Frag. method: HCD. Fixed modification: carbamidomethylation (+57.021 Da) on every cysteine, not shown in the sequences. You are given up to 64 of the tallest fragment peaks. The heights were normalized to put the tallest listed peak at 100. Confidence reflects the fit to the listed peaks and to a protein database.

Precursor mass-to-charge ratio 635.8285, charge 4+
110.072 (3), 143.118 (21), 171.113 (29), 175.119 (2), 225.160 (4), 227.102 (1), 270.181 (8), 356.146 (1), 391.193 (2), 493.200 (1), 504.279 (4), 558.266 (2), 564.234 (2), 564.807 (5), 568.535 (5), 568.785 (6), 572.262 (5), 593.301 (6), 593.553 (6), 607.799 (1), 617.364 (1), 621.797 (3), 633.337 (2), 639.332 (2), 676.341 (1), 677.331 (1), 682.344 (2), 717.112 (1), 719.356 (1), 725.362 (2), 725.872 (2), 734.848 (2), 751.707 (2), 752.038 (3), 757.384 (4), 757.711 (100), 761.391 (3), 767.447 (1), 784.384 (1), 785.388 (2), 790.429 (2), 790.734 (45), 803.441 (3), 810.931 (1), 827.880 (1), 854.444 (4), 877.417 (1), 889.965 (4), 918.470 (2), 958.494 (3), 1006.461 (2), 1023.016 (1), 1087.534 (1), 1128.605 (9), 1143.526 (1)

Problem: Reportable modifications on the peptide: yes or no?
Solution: Affirmative: deamidation on Q6.

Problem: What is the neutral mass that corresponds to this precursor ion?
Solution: The neutral mass is 2539.285 Da, from (m/z − 1.00728) × 4.

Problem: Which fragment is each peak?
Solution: 175.12 = y1, 391.19 = y3, 504.28 = y4, 617.36 = y5, 803.44 = y6, 918.47 = y7, 1128.61 = y9, 564.81 = y9^2, 633.34 = y10^2, 725.87 = y12^2, 761.39 = y13^2, 810.93 = y14^2, 854.44 = y15^2, 889.97 = y16^2, 958.49 = y17^2, 639.33 = y17^3, 1023.02 = y18^2, 682.34 = y18^3, 1087.53 = y19^2, 725.36 = y19^3, 757.71 = y20^3, 568.54 = y20^4, 790.73 = y21^3, 593.30 = y21^4, 171.11 = b2, 270.18 = b3, 143.12 = a2, 227.10 = int. PE, 356.15 = int. PEQ(+0.98), 110.07 = H immonium, 568.79 = y20^4+i, 593.55 = y21^4+i

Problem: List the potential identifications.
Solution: AVVPEQ(+0.98)HASVAGQHPLDWLLTDR (0.99)